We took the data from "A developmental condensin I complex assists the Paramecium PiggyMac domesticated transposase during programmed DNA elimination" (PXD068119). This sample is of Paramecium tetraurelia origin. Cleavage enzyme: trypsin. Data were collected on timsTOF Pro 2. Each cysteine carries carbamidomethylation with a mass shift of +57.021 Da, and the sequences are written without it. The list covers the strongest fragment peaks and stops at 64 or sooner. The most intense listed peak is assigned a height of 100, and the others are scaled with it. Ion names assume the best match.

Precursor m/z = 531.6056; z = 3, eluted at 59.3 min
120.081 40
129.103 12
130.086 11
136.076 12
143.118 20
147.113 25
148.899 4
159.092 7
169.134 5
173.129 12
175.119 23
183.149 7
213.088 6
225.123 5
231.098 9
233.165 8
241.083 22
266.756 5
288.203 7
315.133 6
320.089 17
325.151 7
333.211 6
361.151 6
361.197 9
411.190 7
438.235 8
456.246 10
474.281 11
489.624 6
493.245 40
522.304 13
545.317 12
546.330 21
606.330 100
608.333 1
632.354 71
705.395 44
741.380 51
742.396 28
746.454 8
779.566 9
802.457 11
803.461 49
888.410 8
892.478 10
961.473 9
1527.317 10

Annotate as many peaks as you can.
  147.113 y1
  333.211 y3
  493.245 y4
  606.330 y5
  705.395 y6
  456.246 b5
  741.380 b8
  888.410 b9
  129.103 y1-18
  130.086 y1-17
  438.235 b5-18
  608.333 b7-18
  183.149 a2
  320.089 int. GDM[+15.9949]

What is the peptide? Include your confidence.
LPSASIGDM[+15.9949]VLCSVK 0.99
Likely also present: EEGLSALWR, charge 2, m/z 530.78; its peaks: y1 175.119, y2 361.197, y3 474.281, y4 545.317, y5 632.354, y7 802.457